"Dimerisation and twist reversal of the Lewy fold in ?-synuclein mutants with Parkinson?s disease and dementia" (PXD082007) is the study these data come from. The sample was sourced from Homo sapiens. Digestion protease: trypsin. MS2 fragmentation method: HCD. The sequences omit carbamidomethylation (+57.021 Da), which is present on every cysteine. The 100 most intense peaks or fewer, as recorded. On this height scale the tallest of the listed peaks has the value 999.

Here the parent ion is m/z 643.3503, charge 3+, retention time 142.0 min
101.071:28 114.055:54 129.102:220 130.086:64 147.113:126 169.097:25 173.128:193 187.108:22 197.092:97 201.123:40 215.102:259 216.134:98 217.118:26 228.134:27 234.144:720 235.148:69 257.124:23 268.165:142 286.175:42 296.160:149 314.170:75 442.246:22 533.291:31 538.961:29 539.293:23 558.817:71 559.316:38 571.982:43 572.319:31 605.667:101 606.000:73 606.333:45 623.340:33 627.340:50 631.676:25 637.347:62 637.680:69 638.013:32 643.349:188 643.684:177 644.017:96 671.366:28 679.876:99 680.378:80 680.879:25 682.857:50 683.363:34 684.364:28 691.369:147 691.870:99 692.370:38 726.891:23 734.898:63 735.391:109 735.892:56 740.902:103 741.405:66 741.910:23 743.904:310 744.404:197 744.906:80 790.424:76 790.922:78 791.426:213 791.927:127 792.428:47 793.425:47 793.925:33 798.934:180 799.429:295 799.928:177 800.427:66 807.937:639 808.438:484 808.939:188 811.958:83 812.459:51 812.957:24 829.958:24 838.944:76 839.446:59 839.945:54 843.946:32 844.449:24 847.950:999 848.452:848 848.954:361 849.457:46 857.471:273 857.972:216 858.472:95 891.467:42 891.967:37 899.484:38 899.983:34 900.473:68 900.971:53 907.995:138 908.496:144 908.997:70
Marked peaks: 101.071: imm. Q; 114.055: b1; 129.102: y1-H2O; 130.086: y1-NH3; 147.113: y1; 173.128: internal TV-CO; 187.108: a2; 197.092: b2-H2O; 201.123: internal TV; 215.102: b2; 216.134: y2-H2O; 217.118: y2-NH3; 228.134: internal VQ; 234.144: y2; 235.148: y2 isotope; 257.124: internal QQ; 286.175: a3; 296.160: b3-H2O; 314.170: b3; 538.961: y13^3; 539.293: y13^3 isotope; 558.817: y9^2; 559.316: y9^2 isotope; 571.982: y14^3; 572.319: y14^3 isotope; 605.667: y15^3; 606.000: y15^3 isotope; 606.333: y15^3 2nd isotope; 623.340: y10^2; 637.347: precursor-H2O^3; 637.680: precursor-H2O^3 isotope; 638.013: precursor-H2O^3 2nd isotope; 643.349: precursor^3; 643.684: precursor^3 isotope; 644.017: precursor^3 2nd isotope; 671.366: y11-NH3^2; 679.876: y11^2; 680.378: y11^2 isotope; 680.879: y11^2 2nd isotope; 734.898: y12-H2O^2; 735.391: y12-NH3^2; 735.892: y12-NH3^2 isotope; 740.902: b12^2; 741.405: b12^2 isotope; 741.910: b12^2 2nd isotope; 743.904: y12^2; 744.404: y12^2 isotope; 744.906: y12^2 2nd isotope; 798.934: y13-H2O^2; 799.429: y13-NH3^2; 799.928: y13-NH3^2 isotope; 800.427: y13-NH3^2 2nd isotope; 807.937: y13^2; 808.438: y13^2 isotope; 808.939: y13^2 2nd isotope; 838.944: b14-H2O^2; 839.446: b14-H2O^2 isotope; 839.945: b14-H2O^2 2nd isotope; 847.950: b14^2; 848.452: b14^2 isotope; 848.954: b14^2 2nd isotope; 849.457: b14^2 3rd isotope; 857.471: y14^2; 857.972: y14^2 isotope; 858.472: y14^2 2nd isotope; 891.467: b15^2; 891.967: b15^2 isotope; 899.484: y15-NH3^2; 899.983: y15-NH3^2 isotope; 907.995: y15^2; 908.496: y15^2 isotope; 908.997: y15^2 2nd isotope
Best candidate: (ac)-ATVQQLEGRWRLVDSK
Assignment confidence: near certain
PTMs: acetylation on the N-terminus | Chemical formula: C84H138N26O26 | Calculated monoisotopic mass: 1927.0276 Da | Matched intensity: 86% | Bond coverage: 10 of 15 | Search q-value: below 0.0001